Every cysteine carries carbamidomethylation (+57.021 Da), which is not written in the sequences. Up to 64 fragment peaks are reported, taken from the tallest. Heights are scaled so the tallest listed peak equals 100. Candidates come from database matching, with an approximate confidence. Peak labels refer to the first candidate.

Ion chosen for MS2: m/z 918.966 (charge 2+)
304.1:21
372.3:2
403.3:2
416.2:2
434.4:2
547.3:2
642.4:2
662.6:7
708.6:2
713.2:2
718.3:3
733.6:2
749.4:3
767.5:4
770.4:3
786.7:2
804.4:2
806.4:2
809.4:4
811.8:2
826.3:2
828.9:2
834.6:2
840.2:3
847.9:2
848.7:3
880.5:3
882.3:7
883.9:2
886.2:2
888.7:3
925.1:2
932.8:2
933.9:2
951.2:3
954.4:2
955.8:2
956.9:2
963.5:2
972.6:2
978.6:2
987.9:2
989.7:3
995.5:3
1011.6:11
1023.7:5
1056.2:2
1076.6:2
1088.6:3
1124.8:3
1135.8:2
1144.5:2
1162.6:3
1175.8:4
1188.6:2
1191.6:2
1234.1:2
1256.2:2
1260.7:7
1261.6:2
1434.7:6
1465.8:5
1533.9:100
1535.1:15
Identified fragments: y3 (304.1), y4 (403.3), y6 (662.6), y7 (749.4), y8 (848.7), y9 (1011.6), y10 (1124.8), y13 (1465.8), y13^2 (733.6), b4 (372.3), b9 (989.7), b10 (1088.6), b11 (1175.8), b13 (1434.7), b14 (1533.9), b8-NH3 (809.4), b9-NH3 (972.6)
Best hit: DANAPLMIYVSKMVPTS
Assignment confidence: 0.99
Modified residues: none | Formula: C81H133N19O25S2 | Calculated mass: 1835.9161 Da | Matched intensity: 58% | Bonds covered: 8 of 16 | Protein: Elongation factor 2 (eft201, O14460) | Species: Schizosaccharomyces pombe | Neutral mass: 1835.917 Da

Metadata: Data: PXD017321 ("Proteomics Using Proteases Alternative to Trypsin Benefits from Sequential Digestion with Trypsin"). The sample was taken from Schizosaccharomyces pombe OY26. Sample details: strain: oy26; material: whole cell lysate; extract: in-gel digest with AspN. The protease here was Asp-N. Instrument: LTQ Orbitrap Elite, CID. MS2 resolution: low (0.5 m/z tolerance).